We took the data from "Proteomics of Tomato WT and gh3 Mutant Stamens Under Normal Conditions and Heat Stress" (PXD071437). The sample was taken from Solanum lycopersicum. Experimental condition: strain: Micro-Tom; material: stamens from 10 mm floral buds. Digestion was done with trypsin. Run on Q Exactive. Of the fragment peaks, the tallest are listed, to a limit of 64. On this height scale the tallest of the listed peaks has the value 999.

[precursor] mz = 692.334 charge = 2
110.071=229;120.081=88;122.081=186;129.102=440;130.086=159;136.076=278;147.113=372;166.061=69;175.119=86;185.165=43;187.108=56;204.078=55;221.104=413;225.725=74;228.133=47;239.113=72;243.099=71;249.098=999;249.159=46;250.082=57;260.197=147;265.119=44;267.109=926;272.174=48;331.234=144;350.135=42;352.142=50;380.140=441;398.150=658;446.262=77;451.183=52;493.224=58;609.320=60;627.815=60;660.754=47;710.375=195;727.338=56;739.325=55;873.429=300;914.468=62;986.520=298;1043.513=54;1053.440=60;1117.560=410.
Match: EHMIYTYDALK - very high, 99%
Formula: C63H94N14O19S
Share of listed intensity explained: 80%
Neutral mass: 1382.653 Da
Fragment matches:
110.07	immonium H
129.10	y(1)-H2O
130.09	y(1)-NH3
136.08	immonium Y
147.11	y(1)
239.11	a(2)
249.10	b(2)-H2O
260.20	y(2)
265.12	int(YT)
267.11	b(2)
331.23	y(3)
350.14	int(YDA)
380.14	b(3)-H2O
398.15	b(3)
446.26	y(4)
451.18	int(TYDA)
493.22	b(4)-H2O
609.32	y(5)
627.82	y(10) 2+
710.38	y(6)
873.43	y(7)
986.52	y(8)
1053.44	b(8)
1117.56	y(9)